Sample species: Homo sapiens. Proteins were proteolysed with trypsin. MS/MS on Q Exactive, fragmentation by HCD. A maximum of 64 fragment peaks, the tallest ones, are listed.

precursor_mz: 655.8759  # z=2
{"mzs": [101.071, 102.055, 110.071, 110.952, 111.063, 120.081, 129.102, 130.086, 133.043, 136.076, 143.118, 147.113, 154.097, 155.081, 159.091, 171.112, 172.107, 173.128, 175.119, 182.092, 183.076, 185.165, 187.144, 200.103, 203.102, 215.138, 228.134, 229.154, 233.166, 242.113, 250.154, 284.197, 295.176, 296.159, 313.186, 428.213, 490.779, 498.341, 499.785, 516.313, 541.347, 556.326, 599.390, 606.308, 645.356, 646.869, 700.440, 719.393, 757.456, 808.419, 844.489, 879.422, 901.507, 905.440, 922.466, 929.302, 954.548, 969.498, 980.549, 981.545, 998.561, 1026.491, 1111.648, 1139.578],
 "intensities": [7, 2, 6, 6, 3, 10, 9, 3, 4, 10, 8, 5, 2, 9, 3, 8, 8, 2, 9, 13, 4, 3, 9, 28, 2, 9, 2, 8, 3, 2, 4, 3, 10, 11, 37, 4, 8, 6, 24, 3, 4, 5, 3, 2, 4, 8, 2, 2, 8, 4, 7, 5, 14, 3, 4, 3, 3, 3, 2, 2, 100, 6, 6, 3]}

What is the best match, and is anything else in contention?
QALPGSGTTPLLR, 0.99

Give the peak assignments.
a1 = 101.071, internal PG = 155.081, a2 = 172.107, y1 = 175.119, b2-H2O = 182.092, b2-NH3 = 183.076, b2 = 200.103, internal TT = 203.102, internal PGS = 242.113, b3-H2O = 295.176, b3-NH3 = 296.159, b3 = 313.186, y10-H2O 2+ = 490.779, y4 = 498.341, y10 2+ = 499.785, y11 2+ = 556.326, y5 = 599.390, parent-H2O 2+ = 646.869, y6 = 700.440, y7 = 757.456, y8 = 844.489, y9 = 901.507, y10-H2O = 980.549, y10-NH3 = 981.545, y10 = 998.561, y11 = 1111.648

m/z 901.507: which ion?
m/z 901.507 corresponds to y9, i.e. the last 9 residues (GSGTTPLLR), charge 1+.